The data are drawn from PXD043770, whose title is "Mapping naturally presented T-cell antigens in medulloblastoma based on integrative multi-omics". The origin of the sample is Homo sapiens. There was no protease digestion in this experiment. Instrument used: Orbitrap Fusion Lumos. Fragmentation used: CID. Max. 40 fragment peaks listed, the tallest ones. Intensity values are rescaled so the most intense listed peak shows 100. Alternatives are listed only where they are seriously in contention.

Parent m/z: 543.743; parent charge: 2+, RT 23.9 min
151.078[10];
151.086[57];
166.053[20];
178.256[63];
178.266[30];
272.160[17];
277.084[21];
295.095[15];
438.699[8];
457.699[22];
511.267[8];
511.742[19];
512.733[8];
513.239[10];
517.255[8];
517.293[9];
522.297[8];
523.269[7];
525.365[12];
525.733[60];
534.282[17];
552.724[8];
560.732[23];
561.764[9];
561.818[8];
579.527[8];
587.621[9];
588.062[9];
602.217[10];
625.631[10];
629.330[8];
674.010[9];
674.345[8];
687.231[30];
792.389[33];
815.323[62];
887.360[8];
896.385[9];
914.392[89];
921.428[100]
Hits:
1. TAVKNDYEM(+15.99) [0.99]
Calculated monoisotopic mass: 1085.4699 Da
Bonds covered: 6 of 8
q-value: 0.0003
Protein: Replication protein A 70 kDa DNA-binding subunit (RPA1, P27694)
Protein positions: 270-278
Residues the ladder does not order: T1-A2, N5-D6
Annotated peaks:
166.053 y1
295.095 y2
687.231 y5
815.323 y6
914.392 y7
457.699 y7(2+)
272.160 b3
629.330 b6
792.389 b7
921.428 b8
277.084 y2-18
896.385 y7-18
511.742 p-64(2+)